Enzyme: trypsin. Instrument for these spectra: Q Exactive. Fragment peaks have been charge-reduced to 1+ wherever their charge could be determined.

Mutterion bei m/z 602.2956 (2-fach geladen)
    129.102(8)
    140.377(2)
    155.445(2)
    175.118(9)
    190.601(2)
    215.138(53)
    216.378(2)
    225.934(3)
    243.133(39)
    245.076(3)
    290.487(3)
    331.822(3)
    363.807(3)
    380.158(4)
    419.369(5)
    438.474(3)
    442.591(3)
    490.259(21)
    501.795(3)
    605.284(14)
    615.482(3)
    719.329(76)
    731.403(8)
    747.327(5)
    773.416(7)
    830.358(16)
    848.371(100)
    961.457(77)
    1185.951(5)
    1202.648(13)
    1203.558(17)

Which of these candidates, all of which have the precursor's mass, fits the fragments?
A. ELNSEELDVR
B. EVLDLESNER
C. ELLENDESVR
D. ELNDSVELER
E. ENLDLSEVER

ELLENDESVR, labeled C.

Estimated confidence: 0.99
Peaks accounted for:
ion	m/z
y1	175.118
y4	490.259
y5	605.284
y6	719.329
y7	848.371
y8	961.457
b2	243.133
y7-H2O	830.358
a2	215.138
internal DE	245.076